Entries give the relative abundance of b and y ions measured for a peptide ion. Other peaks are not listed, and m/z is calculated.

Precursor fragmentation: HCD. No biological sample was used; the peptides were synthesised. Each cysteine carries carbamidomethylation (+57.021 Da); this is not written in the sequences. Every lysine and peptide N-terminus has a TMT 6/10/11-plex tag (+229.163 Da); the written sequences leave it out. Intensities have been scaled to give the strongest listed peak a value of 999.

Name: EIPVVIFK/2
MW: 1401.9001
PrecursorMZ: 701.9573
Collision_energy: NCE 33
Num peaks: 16
359.213 659 b1
376.276 190 y1
466.313 30 y6(2+)
472.297 999 b2
522.855 40 y7(2+)
523.344 260 y2
569.350 30 b3
636.428 220 y3
668.418 140 b4
735.497 150 y4
767.486 160 b5
834.565 40 y5
880.570 100 b6
931.618 889 y6
1027.639 40 b7
1044.702 100 y7

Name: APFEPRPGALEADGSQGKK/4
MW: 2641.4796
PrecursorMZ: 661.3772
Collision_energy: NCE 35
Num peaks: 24
301.207 230 b1
376.276 50 y1
395.781 30 y3(2+)
459.810 20 y4(2+)
464.266 90 b6(2+)
503.326 10 y5(2+)
531.837 310 y6(2+)
545.328 50 b3
572.661 30 y13(3+)
576.822 10 b9(2+)
589.351 30 y7(2+)
624.869 80 y8(2+)
657.046 999 y15(3+)
674.371 539 b4
689.391 50 y9(2+)
697.885 30 b11(2+)
745.933 40 y10(2+)
756.411 10 b18(3+)
781.451 210 y11(2+)
790.917 140 b13(2+)
809.962 20 y12(2+)
819.428 10 b14(2+)
858.488 190 y13(2+)
1062.667 10 y6

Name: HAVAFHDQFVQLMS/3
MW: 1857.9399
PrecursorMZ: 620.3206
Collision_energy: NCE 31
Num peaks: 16
106.050 30 y1
237.090 120 y2
367.229 20 b1
438.266 20 b2
446.753 20 b6(2+)
504.267 80 b7(2+)
537.335 30 b3
568.296 290 b8(2+)
608.372 30 b4
641.830 729 b9(2+)
691.364 679 b10(2+)
746.866 40 y13(2+)
755.394 999 b11(2+)
811.936 170 b12(2+)
892.499 20 b6
1007.526 20 b7

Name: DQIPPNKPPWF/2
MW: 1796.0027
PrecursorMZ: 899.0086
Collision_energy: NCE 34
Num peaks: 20
345.197 460 b1
352.166 20 y2
449.218 90 y3
473.256 999 b2
509.290 20 y6(2+)
546.271 619 y4
557.816 40 y7(2+)
586.340 699 b3
606.342 200 y8(2+)
626.377 330 b7(2+)
674.903 90 b8(2+)
683.393 80 b4
816.469 70 b10(2+)
894.488 40 b6
903.529 80 y5
1017.572 50 y6
1114.625 110 y7
1211.677 460 y8
1251.746 60 b7
1452.820 30 y10